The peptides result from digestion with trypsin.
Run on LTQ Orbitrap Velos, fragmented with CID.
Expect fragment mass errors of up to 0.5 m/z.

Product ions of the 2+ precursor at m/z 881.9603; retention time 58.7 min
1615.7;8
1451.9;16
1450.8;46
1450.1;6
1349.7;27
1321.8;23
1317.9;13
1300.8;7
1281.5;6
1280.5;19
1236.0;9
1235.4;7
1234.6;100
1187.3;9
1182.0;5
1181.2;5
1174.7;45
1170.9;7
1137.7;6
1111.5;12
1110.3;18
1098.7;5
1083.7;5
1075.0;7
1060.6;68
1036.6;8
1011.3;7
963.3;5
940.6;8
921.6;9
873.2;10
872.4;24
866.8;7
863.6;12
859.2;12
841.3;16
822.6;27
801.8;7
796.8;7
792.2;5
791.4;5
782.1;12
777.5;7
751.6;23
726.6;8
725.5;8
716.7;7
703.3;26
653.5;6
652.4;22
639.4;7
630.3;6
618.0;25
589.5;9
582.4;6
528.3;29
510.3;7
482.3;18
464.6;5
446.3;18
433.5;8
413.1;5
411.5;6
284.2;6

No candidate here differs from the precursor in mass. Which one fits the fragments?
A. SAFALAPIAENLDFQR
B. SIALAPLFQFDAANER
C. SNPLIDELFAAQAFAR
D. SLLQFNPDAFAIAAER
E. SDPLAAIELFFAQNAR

Which one? D, SLLQFNPDAFAIAAER.

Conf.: 99%
Explained peaks: y_4 = 446.3; y_9++ = 482.3; b_5 = 589.5; y_6 = 630.3; y_13++ = 725.5; y_7 = 777.5; y_14++ = 782.1; parent-H2O++ = 873.2; y_10 = 1060.6; y_11 = 1174.7; b_12-NH3 = 1300.8; b_12 = 1317.9; y_12 = 1321.8